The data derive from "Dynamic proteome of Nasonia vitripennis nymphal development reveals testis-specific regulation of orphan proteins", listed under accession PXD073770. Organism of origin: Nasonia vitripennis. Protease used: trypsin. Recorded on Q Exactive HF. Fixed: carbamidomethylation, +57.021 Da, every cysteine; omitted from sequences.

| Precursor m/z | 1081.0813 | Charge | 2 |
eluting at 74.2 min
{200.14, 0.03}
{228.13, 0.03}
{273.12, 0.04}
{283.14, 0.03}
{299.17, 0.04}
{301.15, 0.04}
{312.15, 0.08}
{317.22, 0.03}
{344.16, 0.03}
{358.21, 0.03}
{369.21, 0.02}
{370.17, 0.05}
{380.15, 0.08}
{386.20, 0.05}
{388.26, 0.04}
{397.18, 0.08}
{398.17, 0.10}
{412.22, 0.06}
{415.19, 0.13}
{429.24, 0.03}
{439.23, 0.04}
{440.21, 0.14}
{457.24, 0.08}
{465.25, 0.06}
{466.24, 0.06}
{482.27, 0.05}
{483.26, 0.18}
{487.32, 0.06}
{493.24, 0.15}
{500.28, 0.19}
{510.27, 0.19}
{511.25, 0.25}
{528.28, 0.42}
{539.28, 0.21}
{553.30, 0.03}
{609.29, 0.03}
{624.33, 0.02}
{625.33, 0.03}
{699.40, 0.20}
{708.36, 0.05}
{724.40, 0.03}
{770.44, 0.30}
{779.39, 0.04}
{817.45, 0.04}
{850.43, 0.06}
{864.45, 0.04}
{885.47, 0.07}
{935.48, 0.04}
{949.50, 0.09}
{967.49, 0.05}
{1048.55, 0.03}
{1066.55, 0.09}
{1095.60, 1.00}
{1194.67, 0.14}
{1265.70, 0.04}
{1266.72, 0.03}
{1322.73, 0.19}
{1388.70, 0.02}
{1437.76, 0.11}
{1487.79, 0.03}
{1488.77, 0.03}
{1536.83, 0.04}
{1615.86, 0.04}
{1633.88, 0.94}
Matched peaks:
y3 +AVK	317.22
y4 +A	388.26
y5 +V	487.32
y7 +PD	699.40
y8 +A	770.44
y9 +D	885.47
y11 +PL	1095.60
y12 +V	1194.67
y13 +A	1265.70
y14 +G	1322.73
y15 +D	1437.76
y16 +V	1536.83
y17 +P	1633.88
y17(2+)	817.45
b4	301.15
b5 +N	415.19
b6 +I	528.28
b7 +P	625.33
b8 +V	724.40
b11 +DGA	967.49
b12 +V	1066.55
y17-H2O	1615.86
b4-H2O	283.14
b5-H2O	397.18
b5-NH3	398.17
b6-H2O	510.27
b6-NH3	511.25
b12-H2O	1048.55
a6	500.28
NI-CO internal	200.14
NI internal	228.13
GTN internal	273.12
PVD internal	312.15
AGTN internal	344.16
GTNI internal	386.20
PVDGA internal	440.21
PVDGAV internal	539.28
PDVAAV internal	553.30
PLDAPD internal	609.29
Best hit: AAGTNIPVDGAVPLDAPDVAAVK
Probability correct: 99%
Other possibilities: nothing close
Mods: none
Elemental formula: C95H157N25O32
Calculated monoisotopic mass: 2160.1426 Da
Share of listed intensity explained: 80%
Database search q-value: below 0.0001
Protein: Cuticle protein 6 (103316959, A0A7M7HD28)
Taxon: Nasonia vitripennis
Precursor neutral mass: 2160.148 Da
Residues whose order the peaks leave open: A1-T4, P13-L14, P17-D18, A21-K23